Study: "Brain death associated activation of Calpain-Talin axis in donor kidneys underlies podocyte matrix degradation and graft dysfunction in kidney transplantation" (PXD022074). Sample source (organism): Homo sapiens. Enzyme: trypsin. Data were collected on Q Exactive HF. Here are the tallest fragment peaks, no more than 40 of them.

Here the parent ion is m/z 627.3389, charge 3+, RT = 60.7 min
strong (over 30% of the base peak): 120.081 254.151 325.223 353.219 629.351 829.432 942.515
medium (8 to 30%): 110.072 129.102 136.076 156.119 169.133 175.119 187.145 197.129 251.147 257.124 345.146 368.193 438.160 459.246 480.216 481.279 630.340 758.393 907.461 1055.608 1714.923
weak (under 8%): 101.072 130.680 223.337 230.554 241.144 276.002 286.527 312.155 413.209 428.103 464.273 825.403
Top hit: [+26.0157]-IGGVQQDTILAEGLHFR, probability 90%
Theoretical neutral mass: 1878.9952 Da; Intensity explained: 70%; Cleavages seen: 11 of 16; Species: Homo sapiens
Marked peaks: 101.07 Q immonium | 110.07 H immonium | 120.08 F immonium | 169.13 a2+ | 175.12 y1+ | 197.13 b2+ | 254.15 b3+ | 257.12 int. QQ | 325.22 a4+ | 353.22 b4+ | 459.25 y3+ | 481.28 b5+ | 629.35 y5+ | 758.39 y6+ | 825.40 b8+ | 829.43 y7+ | 942.52 y8+ | 1055.61 y9+